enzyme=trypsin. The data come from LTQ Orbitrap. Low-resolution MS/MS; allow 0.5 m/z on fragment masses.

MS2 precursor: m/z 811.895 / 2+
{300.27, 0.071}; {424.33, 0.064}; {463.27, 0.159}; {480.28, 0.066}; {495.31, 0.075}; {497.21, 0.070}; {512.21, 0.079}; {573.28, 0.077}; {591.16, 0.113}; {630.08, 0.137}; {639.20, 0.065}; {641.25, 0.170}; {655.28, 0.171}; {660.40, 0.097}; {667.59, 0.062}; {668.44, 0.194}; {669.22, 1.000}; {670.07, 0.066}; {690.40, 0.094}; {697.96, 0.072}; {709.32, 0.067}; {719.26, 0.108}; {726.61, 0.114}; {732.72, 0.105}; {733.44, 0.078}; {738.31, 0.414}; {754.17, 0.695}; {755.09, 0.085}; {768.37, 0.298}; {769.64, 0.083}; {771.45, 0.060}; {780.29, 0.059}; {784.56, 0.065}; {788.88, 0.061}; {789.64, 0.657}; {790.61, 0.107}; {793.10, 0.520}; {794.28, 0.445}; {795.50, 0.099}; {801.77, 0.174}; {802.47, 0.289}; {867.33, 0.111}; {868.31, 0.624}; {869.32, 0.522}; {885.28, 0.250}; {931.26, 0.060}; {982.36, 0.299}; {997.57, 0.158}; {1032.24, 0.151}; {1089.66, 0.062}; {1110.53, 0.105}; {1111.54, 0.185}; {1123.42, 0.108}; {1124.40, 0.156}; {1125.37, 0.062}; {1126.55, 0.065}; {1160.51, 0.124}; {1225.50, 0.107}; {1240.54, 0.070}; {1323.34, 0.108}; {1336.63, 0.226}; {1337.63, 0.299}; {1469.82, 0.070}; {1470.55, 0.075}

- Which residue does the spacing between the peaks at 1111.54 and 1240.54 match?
  The interval measures 129.00 and matches glutamate (E), residue mass 129.04.

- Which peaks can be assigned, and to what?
    300.27 y2
  463.27 y3
  512.21 b5
  573.28 y4-H2O
  591.16 y4
  641.25 b6
  660.40 y10-H2O^2
  669.22 y10^2
  738.31 y5
  754.17 b7
  755.09 b7+i
  867.33 b8-H2O
  869.32 y6
  885.28 b8
  982.36 y7
  1032.24 b9
  1111.54 y8
  1160.51 b10
  1240.54 y9
  1323.34 b11
  1337.63 y10
  1470.55 b12

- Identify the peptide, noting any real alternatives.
    LGDPEELMFQYFK(+6) [secure]